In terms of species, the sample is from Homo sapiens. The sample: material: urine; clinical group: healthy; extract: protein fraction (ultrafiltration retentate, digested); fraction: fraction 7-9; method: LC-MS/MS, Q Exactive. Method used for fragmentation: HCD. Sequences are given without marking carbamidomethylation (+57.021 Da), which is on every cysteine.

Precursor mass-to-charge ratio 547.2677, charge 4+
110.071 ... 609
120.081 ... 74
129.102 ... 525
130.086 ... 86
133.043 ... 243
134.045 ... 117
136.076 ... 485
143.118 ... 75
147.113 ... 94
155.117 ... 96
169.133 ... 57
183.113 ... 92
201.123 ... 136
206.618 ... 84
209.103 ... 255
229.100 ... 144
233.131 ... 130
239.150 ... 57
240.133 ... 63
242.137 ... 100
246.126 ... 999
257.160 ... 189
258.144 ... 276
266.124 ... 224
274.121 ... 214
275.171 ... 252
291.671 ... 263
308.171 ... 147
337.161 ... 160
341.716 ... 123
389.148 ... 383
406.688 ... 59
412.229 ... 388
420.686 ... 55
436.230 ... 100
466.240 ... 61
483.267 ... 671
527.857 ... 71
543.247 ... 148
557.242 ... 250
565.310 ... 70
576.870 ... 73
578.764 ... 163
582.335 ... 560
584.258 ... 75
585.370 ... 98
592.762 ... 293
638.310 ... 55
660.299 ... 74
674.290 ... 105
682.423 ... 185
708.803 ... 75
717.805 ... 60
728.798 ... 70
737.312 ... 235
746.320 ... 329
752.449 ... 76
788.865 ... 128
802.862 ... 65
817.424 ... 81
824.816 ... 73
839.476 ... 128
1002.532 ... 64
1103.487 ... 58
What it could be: {"CLDLKECGHAYSGIVAHQK": 0.99}
Chemical formula: C93H148N28O29S2; Monoisotopic mass: 2185.0408 Da; Mass error: +0.4 ppm; Matched intensity: 77%; Bond coverage: 12 of 18; Source protein: C-X-C motif chemokine 16 (CXCL16, Q9H2A7); Observed mass: 2185.042 Da
Marked peaks: 110.071: imm. H | 129.102: y1-H2O | 130.086: y1-NH3 | 133.043: a1 | 136.076: imm. Y | 147.113: y1 | 206.618: y3++ | 209.103: int HA | 242.137: y4++ | 246.126: a2 | 257.160: y2-H2O | 258.144: y2-NH3 | 266.124: int HQ | 274.121: b2 | 275.171: y2 | 291.671: y5++ | 308.171: int VAH | 337.161: int AHQ | 389.148: b3 | 412.229: y3 | 436.230: int VAHQ | 466.240: y4-NH3 | 483.267: y4 | 557.242: b9++ | 565.310: y5-NH3 | 582.335: y5 | 592.762: b10++ | 638.310: y17+++ | 674.290: b11++ | 708.803: b12-H2O++ | 717.805: b12++ | 737.312: b13-H2O++ | 746.320: b13++ | 802.862: b14++ | 839.476: y8 | 1002.532: y9